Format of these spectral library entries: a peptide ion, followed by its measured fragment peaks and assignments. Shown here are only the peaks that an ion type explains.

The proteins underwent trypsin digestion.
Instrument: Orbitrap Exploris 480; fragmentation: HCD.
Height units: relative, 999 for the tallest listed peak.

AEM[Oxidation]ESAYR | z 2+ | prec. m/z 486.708
102.055 285 imm E
173.092 999 a2
175.119 377 y1
183.076 103 b2-H2O
201.087 603 b2
338.182 197 y2
348.122 97 b3
354.669 388 y6-CH4SO++
386.668 226 y6++
409.219 263 y3
454.708 272 prec-CH4SO++
496.252 783 y4
607.284 162 y5-H2O
625.294 963 y5
708.331 705 y6-CH4SO
772.330 702 y6
ID confidence: very high, 99%

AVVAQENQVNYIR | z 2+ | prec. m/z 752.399
101.071 135 imm Q
143.118 640 a2
171.113 999 b2
175.119 296 y1
200.103 157 internal-AQ
258.108 61 internal-QE
270.181 628 b3
288.203 160 y2
299.171 133 internal-VAQ
313.223 51 a4
329.145 68 internal-AQE
341.218 191 b4
372.151 48 internal-QEN
428.214 38 internal-VAQE
451.266 168 y3
469.278 45 b5
565.310 459 y4
573.289 149 y9-H2O++
582.295 49 y9++
598.321 48 b6
609.300 50 y10-NH3++
617.811 38 y10++
658.834 36 y11-NH3++
664.378 352 y5
775.410 38 y6-NH3
792.437 218 y6
840.424 41 b8
889.453 66 y7-NH3
906.479 648 y7
1017.509 57 y8-H2O
1018.497 92 y8-NH3
1035.522 852 y8
1145.570 36 y9-H2O
1146.555 192 y9-NH3
1163.580 690 y9
1217.593 144 y10-NH3
1234.618 830 y10
1316.658 38 y11-NH3
1333.686 245 y11
ID confidence: very high, 99%

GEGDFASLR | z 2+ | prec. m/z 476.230
102.055 398 imm E
120.081 928 imm F
159.077 778 a2
175.119 561 y1
187.071 626 b2
375.235 264 y3
446.272 421 y4
593.341 586 y5
708.366 158 y6
765.390 999 y7
ID confidence: very high, 99%

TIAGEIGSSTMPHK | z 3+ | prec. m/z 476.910
102.055 104 imm E
110.071 37 imm H
129.102 161 y1-H2O
130.086 71 y1-NH3
147.113 160 y1
187.144 999 a2
197.129 79 b2-H2O
215.139 206 b2
258.108 297 internal-AGE
284.172 40 y2
343.198 50 b4
381.224 249 y3
479.245 61 y9++
613.312 50 y5
700.344 76 y6
787.377 93 y7
826.385 39 y8-H2O
844.398 407 y8
957.483 78 y9
ID confidence: very high, 99%